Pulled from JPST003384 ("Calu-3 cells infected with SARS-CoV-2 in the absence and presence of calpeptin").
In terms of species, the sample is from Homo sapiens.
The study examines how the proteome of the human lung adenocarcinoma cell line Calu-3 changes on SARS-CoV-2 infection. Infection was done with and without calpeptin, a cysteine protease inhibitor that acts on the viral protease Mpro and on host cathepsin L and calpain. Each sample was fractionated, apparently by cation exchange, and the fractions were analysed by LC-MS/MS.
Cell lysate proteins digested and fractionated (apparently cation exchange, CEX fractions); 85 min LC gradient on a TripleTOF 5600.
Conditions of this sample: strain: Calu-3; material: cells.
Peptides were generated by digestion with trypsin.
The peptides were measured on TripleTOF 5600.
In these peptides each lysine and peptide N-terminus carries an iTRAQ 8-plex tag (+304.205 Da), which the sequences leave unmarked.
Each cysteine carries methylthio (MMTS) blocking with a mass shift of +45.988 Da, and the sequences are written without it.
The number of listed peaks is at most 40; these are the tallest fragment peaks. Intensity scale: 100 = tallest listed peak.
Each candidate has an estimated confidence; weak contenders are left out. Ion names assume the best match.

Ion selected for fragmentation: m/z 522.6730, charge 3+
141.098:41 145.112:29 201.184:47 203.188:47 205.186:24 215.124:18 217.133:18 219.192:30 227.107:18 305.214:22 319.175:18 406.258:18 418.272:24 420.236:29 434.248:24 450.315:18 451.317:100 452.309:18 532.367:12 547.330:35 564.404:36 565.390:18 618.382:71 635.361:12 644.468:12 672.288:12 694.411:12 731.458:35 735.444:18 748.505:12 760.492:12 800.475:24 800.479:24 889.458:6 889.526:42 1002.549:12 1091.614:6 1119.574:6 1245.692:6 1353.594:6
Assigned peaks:
m/z 305.214: intact tag
m/z 406.258: a1
m/z 434.248: b1
m/z 451.317: y1
m/z 547.330: b2
m/z 564.404: y2
m/z 618.382: b3
m/z 731.458: b4
m/z 800.479: b5-H2O
m/z 889.526: b6
Peptide matches:
#1 ELALSALLK [99%]
Mods: only the fixed ones
Formula: C58[13C]14H128N16[15N]2O19
Precursor error: -2.7 ppm
Intensity explained: 42%
Cleavages seen: 7 of 8
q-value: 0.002
Protein: Nucleolar complex protein 4 homolog (NOC4L, Q9BVI4)
Species: Homo sapiens
Residues the ladder does not order: S5-A6